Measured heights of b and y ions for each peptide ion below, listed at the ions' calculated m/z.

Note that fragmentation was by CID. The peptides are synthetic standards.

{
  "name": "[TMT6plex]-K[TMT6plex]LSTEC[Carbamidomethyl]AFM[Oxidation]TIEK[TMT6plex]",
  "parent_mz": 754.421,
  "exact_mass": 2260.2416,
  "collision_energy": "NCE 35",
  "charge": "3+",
  "masses": [376.276, 444.800, 505.318, 509.321, 589.336, 618.402, 624.855, 698.389, 700.512, 719.450, 771.907, 781.376, 822.430, 837.918, 866.485, 878.973, 943.494, 1013.554, 1017.634, 1248.702],
  "heights": [26, 5, 68, 16, 26, 37, 74, 100, 5, 47, 42, 16, 47, 11, 21, 32, 21, 11, 11, 11],
  "annotation": ["y(1)+", "b(4)++", "y(2)+", "b(5)++", "b(6)++", "y(3)+", "b(7)++", "b(8)++", "b(2)+", "y(4)+", "b(9)++", "y(11)++", "b(10)++", "y(12)++", "y(5)+", "b(11)++", "b(12)++", "y(6)+", "b(5)+", "b(7)+"]
}

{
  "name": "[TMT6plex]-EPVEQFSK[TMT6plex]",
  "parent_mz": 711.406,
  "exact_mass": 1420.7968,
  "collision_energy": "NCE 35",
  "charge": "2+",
  "masses": [359.213, 376.276, 456.266, 463.308, 532.303, 555.334, 610.376, 684.377, 738.435, 812.435, 867.477, 959.504, 966.546, 1046.536, 1063.599],
  "heights": [48, 8, 4, 16, 11, 8, 17, 20, 19, 9, 15, 8, 2, 6, 100],
  "annotation": ["b(1)+", "y(1)+", "b(2)+", "y(2)+", "y(7)++", "b(3)+", "y(3)+", "b(4)+", "y(4)+", "b(5)+", "y(5)+", "b(6)+", "y(6)+", "b(7)+", "y(7)+"]
}

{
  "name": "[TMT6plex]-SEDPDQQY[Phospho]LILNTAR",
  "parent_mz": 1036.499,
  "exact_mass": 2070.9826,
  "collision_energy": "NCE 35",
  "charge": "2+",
  "masses": [317.202, 400.753, 446.245, 461.247, 522.268, 561.272, 574.331, 658.325, 687.415, 756.366, 773.352, 800.499, 813.880, 878.401, 901.410, 1043.529, 1171.587, 1272.498, 1299.646, 1385.582, 1414.673, 1498.666, 1511.725, 1611.750, 1626.752, 1897.878],
  "heights": [1, 1, 10, 5, 1, 100, 7, 1, 4, 2, 29, 3, 2, 5, 5, 2, 2, 2, 3, 4, 8, 6, 87, 4, 5, 2],
  "annotation": ["b(1)+", "y(7)++", "b(2)+", "y(4)+", "y(8)++", "b(3)+", "y(5)+", "b(4)+", "y(6)+", "y(12)++", "b(5)+", "y(7)+", "y(13)++", "y(14)++", "b(6)+", "y(8)+", "y(9)+", "b(8)+", "y(10)+", "b(9)+", "y(11)+", "b(10)+", "y(12)+", "b(11)+", "y(13)+", "b(14)+"]
}

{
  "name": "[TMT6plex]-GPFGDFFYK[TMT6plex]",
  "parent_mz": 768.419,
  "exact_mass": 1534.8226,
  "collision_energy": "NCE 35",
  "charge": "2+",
  "masses": [287.192, 376.276, 417.242, 503.266, 531.313, 539.339, 588.334, 625.326, 686.407, 703.361, 833.476, 850.430, 948.503, 997.498, 1005.524, 1152.593, 1160.561, 1249.646],
  "heights": [8, 15, 2, 8, 6, 20, 6, 4, 16, 100, 94, 12, 8, 19, 15, 4, 16, 21],
  "annotation": ["b(1)+", "y(1)+", "y(4)++", "y(6)++", "b(3)+", "y(2)+", "b(4)+", "y(8)++", "y(3)+", "b(5)+", "y(4)+", "b(6)+", "y(5)+", "b(7)+", "y(6)+", "y(7)+", "b(8)+", "y(8)+"]
}

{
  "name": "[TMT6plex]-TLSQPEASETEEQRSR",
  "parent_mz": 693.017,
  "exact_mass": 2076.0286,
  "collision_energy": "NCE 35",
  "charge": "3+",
  "masses": [209.630, 262.151, 273.659, 331.218, 338.180, 402.702, 444.302, 453.225, 517.747, 531.334, 546.311, 561.263, 596.781, 659.393, 661.303, 675.353, 709.829, 756.445, 773.858, 804.396, 817.374, 873.916, 885.488, 905.444, 908.450, 951.966, 956.525, 1034.486, 1043.557, 1121.518, 1172.600, 1192.555, 1402.690, 1418.651, 1531.733],
  "heights": [2, 6, 20, 13, 13, 1, 20, 45, 3, 16, 7, 7, 84, 100, 10, 16, 23, 2, 2, 2, 17, 33, 37, 5, 16, 28, 15, 1, 6, 3, 9, 2, 7, 1, 9],
  "annotation": ["y(3)++", "y(2)+", "y(4)++", "b(1)+", "y(5)++", "y(6)++", "b(2)+", "y(7)++", "y(8)++", "b(3)+", "y(4)+", "y(9)++", "y(10)++", "b(4)+", "y(11)++", "y(5)+", "y(12)++", "b(5)+", "y(13)++", "y(6)+", "y(14)++", "y(15)++", "b(6)+", "y(7)+", "b(14)++", "b(15)++", "b(7)+", "y(8)+", "b(8)+", "y(9)+", "b(9)+", "y(10)+", "b(11)+", "y(12)+", "b(12)+"]
}

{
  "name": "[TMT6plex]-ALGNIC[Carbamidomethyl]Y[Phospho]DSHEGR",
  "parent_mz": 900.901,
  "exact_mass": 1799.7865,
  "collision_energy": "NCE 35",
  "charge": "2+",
  "masses": [301.207, 361.183, 414.291, 471.313, 472.169, 498.242, 552.184, 585.356, 694.258, 698.440, 700.301, 720.813, 750.800, 785.334, 813.845, 858.471, 943.331, 1101.500, 1103.361, 1216.445, 1303.559, 1330.488, 1387.510, 1440.618, 1500.594, 1569.661, 1626.682],
  "heights": [12, 3, 14, 7, 3, 7, 3, 100, 2, 16, 6, 3, 4, 11, 13, 30, 5, 5, 13, 83, 6, 6, 17, 3, 13, 11, 6],
  "annotation": ["b(1)+", "y(3)+", "b(2)+", "b(3)+", "y(7)++", "y(4)+", "y(8)++", "b(4)+", "y(11)++", "b(5)+", "y(6)+", "b(10)++", "y(12)++", "b(11)++", "b(12)++", "b(6)+", "y(7)+", "b(7)+", "y(8)+", "y(9)+", "b(9)+", "y(10)+", "y(11)+", "b(10)+", "y(12)+", "b(11)+", "b(12)+"]
}

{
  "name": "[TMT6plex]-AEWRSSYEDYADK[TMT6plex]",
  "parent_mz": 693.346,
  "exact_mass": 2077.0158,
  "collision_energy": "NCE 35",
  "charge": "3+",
  "masses": [301.207, 376.276, 386.719, 430.250, 473.751, 491.303, 555.282, 562.340, 610.288, 616.329, 619.804, 653.804, 677.317, 725.403, 731.854, 758.849, 772.430, 794.367, 824.894, 840.430, 851.881, 889.415, 969.473, 1132.536, 1306.600, 1353.627],
  "heights": [3, 28, 4, 15, 2, 9, 3, 10, 1, 3, 16, 1, 100, 44, 1, 8, 1, 7, 34, 9, 50, 3, 2, 1, 1, 2],
  "annotation": ["b(1)+", "y(1)+", "b(4)++", "b(2)+", "b(6)++", "y(2)+", "b(7)++", "y(3)+", "y(8)++", "b(3)+", "b(8)++", "y(9)++", "b(9)++", "y(4)+", "y(10)++", "b(10)++", "b(4)+", "b(11)++", "y(11)++", "y(5)+", "b(12)++", "y(12)++", "y(6)+", "y(7)+", "y(9)+", "b(9)+"]
}

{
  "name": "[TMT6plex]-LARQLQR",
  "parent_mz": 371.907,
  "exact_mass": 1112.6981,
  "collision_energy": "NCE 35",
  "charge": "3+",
  "masses": [175.119, 208.634, 272.664, 285.700, 303.178, 343.254, 349.729, 350.714, 386.233, 406.271, 414.291, 416.262, 470.301, 544.320, 570.393, 811.535],
  "heights": [38, 2, 4, 55, 22, 22, 26, 11, 13, 29, 35, 28, 100, 22, 6, 1],
  "annotation": ["y(1)+", "y(3)++", "y(4)++", "b(3)++", "y(2)+", "b(1)+", "b(4)++", "y(5)++", "y(6)++", "b(5)++", "b(2)+", "y(3)+", "b(6)++", "y(4)+", "b(3)+", "b(5)+"]
}

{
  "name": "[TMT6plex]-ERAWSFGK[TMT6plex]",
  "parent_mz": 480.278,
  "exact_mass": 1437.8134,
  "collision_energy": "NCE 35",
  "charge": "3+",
  "masses": [258.161, 290.686, 293.679, 359.213, 376.276, 386.719, 430.235, 433.297, 462.761, 503.769, 515.314, 532.280, 540.811, 580.366, 586.351, 667.398, 772.430, 853.477, 924.514],
  "heights": [20, 6, 4, 9, 20, 11, 15, 100, 4, 9, 2, 11, 46, 46, 2, 28, 2, 9, 4],
  "annotation": ["b(2)++", "y(3)++", "b(3)++", "b(1)+", "y(1)+", "b(4)++", "b(5)++", "y(2)+", "y(6)++", "b(6)++", "b(2)+", "b(7)++", "y(7)++", "y(3)+", "b(3)+", "y(4)+", "b(4)+", "y(5)+", "y(6)+"]
}

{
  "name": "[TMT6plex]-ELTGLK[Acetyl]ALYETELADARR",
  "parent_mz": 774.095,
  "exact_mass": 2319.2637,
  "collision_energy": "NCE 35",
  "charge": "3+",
  "masses": [259.146, 331.220, 351.206, 359.213, 402.257, 415.728, 457.281, 466.251, 472.297, 492.800, 517.284, 530.773, 549.342, 573.345, 588.321, 612.304, 630.366, 668.846, 695.395, 701.405, 704.365, 743.450, 745.919, 789.418, 830.448, 845.960, 866.982, 874.471, 913.556, 924.994, 931.496, 960.014, 981.536, 984.593, 1060.538, 1073.583, 1097.677, 1223.601, 1260.740, 1389.783, 1490.830, 1577.828, 1619.873, 1803.994, 1919.021],
  "heights": [7, 5, 28, 20, 39, 1, 51, 32, 10, 39, 14, 6, 21, 12, 13, 16, 19, 11, 6, 3, 8, 21, 9, 1, 3, 6, 3, 29, 49, 32, 4, 2, 48, 45, 14, 100, 50, 3, 12, 13, 1, 3, 5, 2, 12],
  "annotation": ["y(4)++", "y(2)+", "y(6)++", "b(1)+", "y(3)+", "y(7)++", "b(6)++", "y(8)++", "b(2)+", "b(7)++", "y(4)+", "y(9)++", "b(8)++", "b(3)+", "y(5)+", "y(10)++", "b(4)+", "y(11)++", "b(10)++", "y(6)+", "y(12)++", "b(5)+", "b(11)++", "y(13)++", "y(7)+", "y(14)++", "b(13)++", "y(15)++", "b(6)+", "y(16)++", "y(8)+", "b(15)++", "y(17)++", "b(7)+", "y(9)+", "b(17)++", "b(8)+", "y(10)+", "b(9)+", "b(10)+", "b(11)+", "y(13)+", "b(12)+", "b(14)+", "b(15)+"]
}